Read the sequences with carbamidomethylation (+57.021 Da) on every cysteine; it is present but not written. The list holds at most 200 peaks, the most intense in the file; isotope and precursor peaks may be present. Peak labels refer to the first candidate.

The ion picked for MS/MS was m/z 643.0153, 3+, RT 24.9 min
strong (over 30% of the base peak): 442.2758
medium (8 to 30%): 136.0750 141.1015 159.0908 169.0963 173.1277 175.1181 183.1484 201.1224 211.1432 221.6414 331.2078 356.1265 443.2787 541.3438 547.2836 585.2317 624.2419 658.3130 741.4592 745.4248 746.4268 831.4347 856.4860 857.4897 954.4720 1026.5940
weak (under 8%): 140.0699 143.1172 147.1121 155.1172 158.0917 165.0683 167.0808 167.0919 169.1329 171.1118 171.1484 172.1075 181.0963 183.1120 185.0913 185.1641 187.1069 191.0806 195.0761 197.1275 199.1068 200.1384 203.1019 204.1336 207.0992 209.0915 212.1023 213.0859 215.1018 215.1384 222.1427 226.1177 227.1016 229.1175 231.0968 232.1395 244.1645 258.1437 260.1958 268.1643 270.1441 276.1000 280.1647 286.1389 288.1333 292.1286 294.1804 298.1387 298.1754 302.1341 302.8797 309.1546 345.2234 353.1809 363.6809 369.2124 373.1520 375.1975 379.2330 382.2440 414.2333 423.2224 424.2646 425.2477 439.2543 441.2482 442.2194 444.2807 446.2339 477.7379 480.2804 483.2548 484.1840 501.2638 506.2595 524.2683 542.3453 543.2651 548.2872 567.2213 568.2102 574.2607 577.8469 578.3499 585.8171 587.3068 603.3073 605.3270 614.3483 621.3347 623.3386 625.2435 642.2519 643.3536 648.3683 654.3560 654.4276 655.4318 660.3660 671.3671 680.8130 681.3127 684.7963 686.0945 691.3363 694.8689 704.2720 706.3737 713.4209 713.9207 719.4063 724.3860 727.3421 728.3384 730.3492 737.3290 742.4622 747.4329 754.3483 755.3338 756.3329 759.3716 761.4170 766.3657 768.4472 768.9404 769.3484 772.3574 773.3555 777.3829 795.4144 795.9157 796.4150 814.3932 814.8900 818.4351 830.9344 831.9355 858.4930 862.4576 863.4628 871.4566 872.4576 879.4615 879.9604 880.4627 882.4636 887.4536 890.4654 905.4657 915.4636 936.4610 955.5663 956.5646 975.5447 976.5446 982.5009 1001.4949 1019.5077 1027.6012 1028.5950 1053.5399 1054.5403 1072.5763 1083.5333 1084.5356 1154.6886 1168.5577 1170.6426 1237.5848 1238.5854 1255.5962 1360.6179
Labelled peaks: y1 = 175.12 | y2 = 232.14 | y3 = 345.22 | y4 = 442.28 | y4 2+ = 221.64 | y5 = 541.34 | y6 = 654.43 | y7 = 741.46 | y8 = 856.49 | y10 = 1026.59 | y11 = 1154.69 | y11 2+ = 577.85 | y14 2+ = 713.42 | b2 = 227.10 | y1-NH3 = 158.09 | y4-H2O = 424.26 | y4-NH3 = 425.25 | y15-H2O 2+ = 768.45 | y15-NH3 2+ = 768.94 | b2-H2O = 209.09 | b3-H2O = 356.13 | b4-H2O = 484.18 | b5-H2O = 585.23 | b7-H2O = 755.33 | b8-H2O 2+ = 442.22 | b9-H2O = 954.47 | b9-H2O 2+ = 477.74 | b10-H2O = 1053.54 | b11-H2O = 1168.56 | b12-H2O = 1255.60 | a2 = 199.11 | int(GI-CO) = 143.12 | int(VP-CO) = 169.13 | int(GI) = 171.11 | int(SL-CO) = 173.13 | int(SL-H2O) = 183.11 | int(PI-CO) = 183.15 | int(VD-CO) = 187.11 | int(VP) = 197.13 | int(KA) = 200.14 | int(SL) = 201.12 | int(PI) = 211.14 | int(VD) = 215.10 | int(PIG) = 268.16 | int(M[Oxidation]Q) = 276.10 | int(AVD) = 286.14 | int(VDS) = 302.13 | int(PM[Oxidation]Q) = 373.15 | int(KAVD) = 414.23 | y4 2+ M+1 = 222.14 | y4 M+1 = 443.28 | y4 M+2 = 444.28 | y5 M+1 = 542.35 | y11 2+ M+1 = 578.35 | y6 M+1 = 655.43 | y14 2+ M+1 = 713.92 | y7 M+1 = 742.46 | b7-H2O M+1 = 756.33 | y8 M+1 = 857.49 | y8 M+2 = 858.49 | y10 M+1 = 1027.60 | b10-H2O M+1 = 1054.54
Candidate: EPM[Oxidation]QTGIKAVDSLVPIGR
Estimated probability: 75%
Alternatives: EPM[Oxidation]QTGLKAVDSLVPIGR (25%)
I/L variants: identical fragment masses.

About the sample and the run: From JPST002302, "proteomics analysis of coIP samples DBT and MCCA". This one is from Mus musculus. The proteins had been digested by trypsin. Instrument used: Q Exactive. Fragmentation used: HCD.